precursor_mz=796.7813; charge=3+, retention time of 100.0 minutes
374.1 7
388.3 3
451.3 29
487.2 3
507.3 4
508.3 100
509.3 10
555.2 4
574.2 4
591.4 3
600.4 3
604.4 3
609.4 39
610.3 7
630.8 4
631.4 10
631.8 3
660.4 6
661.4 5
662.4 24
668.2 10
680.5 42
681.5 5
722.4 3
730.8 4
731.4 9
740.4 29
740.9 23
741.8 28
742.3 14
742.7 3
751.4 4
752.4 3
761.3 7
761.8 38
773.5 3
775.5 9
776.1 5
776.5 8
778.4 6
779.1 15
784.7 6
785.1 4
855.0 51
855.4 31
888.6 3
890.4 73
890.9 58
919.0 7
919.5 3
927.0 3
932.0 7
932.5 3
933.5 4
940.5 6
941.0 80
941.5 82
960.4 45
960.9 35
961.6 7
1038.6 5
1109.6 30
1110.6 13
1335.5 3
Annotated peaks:
451.3: y(1)+
508.3: y(2)+
609.4: y(3)+
680.5: y(4)+
604.4: b(3)+
751.4: b(4)+
1038.6: b(7)+
1109.6: b(8)+
1335.5: b(10)+
668.2: b(10)++
741.8: b(11)++
855.0: b(13)++
890.4: b(14)++
941.0: b(15)++
591.4: y(3)-H2O+
662.4: y(4)-H2O+
775.5: y(5)-H2O+
888.6: y(6)-H2O+
631.4: y(9)-H2O++
932.0: b(15)-H2O++
960.4: b(16)-H2O++
509.3: y(2)+ M+1
610.3: y(3)+ M+1
681.5: y(4)+ M+1
1110.6: b(8)+ M+1
Call: (tmtpro)-EGLFTADAPEFLLATGK(tmtpro) [99%]
Mods: a TMTpro tag on the N-terminus and a TMTpro tag on K17
Molecular formula: C98[13C]14H176N20[15N]4O32
Explained intensity: 58%
From protein: PNPLA domain-containing protein (KY5_6746c, A0A291QJW7)
Protein positions: 96-112
Measured neutral mass: 2387.322 Da

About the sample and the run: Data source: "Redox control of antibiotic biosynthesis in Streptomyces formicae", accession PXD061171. Sample source (organism): Streptomyces formicae. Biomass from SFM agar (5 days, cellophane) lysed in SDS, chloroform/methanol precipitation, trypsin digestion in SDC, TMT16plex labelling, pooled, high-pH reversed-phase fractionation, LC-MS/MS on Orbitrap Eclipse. Sample details: material: whole-cell biomass; medium: SFM agar; time: 5 days growth. Protease: trypsin. The instrument in this experiment was Orbitrap Eclipse; ions were fragmented by CID. Low-resolution MS/MS; allow 0.5 m/z on fragment masses.